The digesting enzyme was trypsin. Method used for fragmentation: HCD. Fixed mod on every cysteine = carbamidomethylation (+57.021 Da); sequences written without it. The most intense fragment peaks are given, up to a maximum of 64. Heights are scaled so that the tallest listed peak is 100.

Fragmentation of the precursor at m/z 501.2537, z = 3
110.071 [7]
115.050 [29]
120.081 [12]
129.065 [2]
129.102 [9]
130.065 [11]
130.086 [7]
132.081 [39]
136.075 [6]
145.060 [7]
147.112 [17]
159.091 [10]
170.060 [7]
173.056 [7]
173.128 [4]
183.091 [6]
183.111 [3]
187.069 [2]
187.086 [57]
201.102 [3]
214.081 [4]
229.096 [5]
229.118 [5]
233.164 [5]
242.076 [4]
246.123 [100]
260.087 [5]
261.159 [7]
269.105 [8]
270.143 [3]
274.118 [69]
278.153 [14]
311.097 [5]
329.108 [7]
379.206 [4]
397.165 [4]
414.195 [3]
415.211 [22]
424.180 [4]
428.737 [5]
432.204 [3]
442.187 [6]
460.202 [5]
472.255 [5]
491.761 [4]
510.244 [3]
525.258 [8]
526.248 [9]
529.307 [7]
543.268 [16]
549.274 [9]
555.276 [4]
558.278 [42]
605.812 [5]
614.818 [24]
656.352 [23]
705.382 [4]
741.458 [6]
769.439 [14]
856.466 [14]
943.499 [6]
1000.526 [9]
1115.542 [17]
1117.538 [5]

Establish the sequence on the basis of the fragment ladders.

Since the precursor at m/z 501.2537 has charge 3+, its neutral mass is 1500.739 Da.

y series, read from the C-terminus, beginning at water plus a proton (19.018):
y1 147.112: +128.094 = K
y2 278.153: +131.041 = M
y3 415.211: +137.058 = H
y4 543.268: +128.057 = Q
y5 656.352: +113.084 = L/I
y6 769.439: +113.087 = L/I
y7 856.466: +87.027 = S
y8 943.499: +87.033 = S
y9 1000.526: +57.027 = G
y10 1115.542: +115.016 = tentatively D
Going from the last y ion to the whole peptide (MH+): 386.20 = an open gap

Putting the steps together: <gap 386.20><gap 115.016>GSSLLQHMK. This is not a full sequence. I and L are not distinguished.

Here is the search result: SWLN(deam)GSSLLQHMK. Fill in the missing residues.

SWL weighs 386.195, for the gap of 386.20.
N(deam) weighs 115.027, for the gap of 115.016.
The peptide's calculated mass is 1500.739 Da.

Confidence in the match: confident
Explained peaks:
- immonium H, 110.07
- y1-H2O, 129.10
- y1-NH3, 130.09
- int GS, 145.06
- y1, 147.11
- immonium W, 159.09
- int N(deam)G, 173.06
- int LN(deam), 229.12
- int N(deam)GS-H2O, 242.08
- a2, 246.12
- int N(deam)GS, 260.09
- int HM, 269.11
- b2, 274.12
- y2, 278.15
- int LQH, 379.21
- int QHM, 397.17
- y3, 415.21
- y7++, 428.74
- y8++, 472.26
- y9-H2O++, 491.76
- int LQHM, 510.24
- y4-H2O, 525.26
- y4-NH3, 526.25
- y4, 543.27
- y10-H2O++, 549.27
- y10++, 558.28
- y11-H2O++, 605.81
- y11++, 614.82
- y5, 656.35
- y6, 769.44
- y7, 856.47
- y8, 943.50
- y9, 1000.53
- y10, 1115.54